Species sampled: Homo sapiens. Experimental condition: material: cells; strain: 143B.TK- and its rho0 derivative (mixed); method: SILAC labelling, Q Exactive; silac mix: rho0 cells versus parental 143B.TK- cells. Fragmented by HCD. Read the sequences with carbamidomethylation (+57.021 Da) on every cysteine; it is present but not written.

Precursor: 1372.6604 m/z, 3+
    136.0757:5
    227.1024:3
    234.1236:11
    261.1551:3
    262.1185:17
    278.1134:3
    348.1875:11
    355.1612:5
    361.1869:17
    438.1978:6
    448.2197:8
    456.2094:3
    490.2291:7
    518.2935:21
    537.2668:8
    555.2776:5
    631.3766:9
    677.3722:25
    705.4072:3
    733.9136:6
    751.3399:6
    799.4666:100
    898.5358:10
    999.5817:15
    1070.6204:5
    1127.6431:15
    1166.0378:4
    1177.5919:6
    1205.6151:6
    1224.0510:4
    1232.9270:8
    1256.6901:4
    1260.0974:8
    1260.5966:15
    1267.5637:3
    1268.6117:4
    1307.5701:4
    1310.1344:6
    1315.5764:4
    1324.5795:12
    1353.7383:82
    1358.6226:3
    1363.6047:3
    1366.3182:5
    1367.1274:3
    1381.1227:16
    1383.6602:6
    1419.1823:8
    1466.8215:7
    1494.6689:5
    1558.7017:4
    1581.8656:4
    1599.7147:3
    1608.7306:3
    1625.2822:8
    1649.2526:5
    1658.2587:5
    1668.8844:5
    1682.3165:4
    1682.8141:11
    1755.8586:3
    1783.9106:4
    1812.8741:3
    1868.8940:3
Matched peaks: 227.1024 [int. PE] | 234.1236 [int. NF-28] | 261.1551 [y2] | 262.1185 [int. NF] | 348.1875 [y3] | 355.1612 [int. PEGA] | 456.2094 [int. PEGAT] | 490.2291 [b4] | 518.2935 [y5] | 555.2776 [int. PEGATV] | 631.3766 [y6] | 677.3722 [y14^2+] | 733.9136 [y15^2+] | 799.4666 [y8] | 898.5358 [y9] | 999.5817 [y10] | 1070.6204 [y11] | 1127.6431 [y12] | 1256.6901 [y13] | 1353.7383 [y14] | 1466.8215 [y15] | 1668.8844 [y17] | 1783.9106 [y18]
Peptide matches:
1) FVENFCAITGQSLNHVLCNQDSDLPEGATVPALGLSNK	90%
Modified residues: only the fixed ones | Formula: C177H279N49O60S2 | Precursor error: -3.3 ppm | Intensity explained: 60% | Cleavages seen: 15 of 37 | Order not fixed by the main ion series: F1-N4, F5-Q20, S22-D23, P31-A32, G34-L35, N37-K38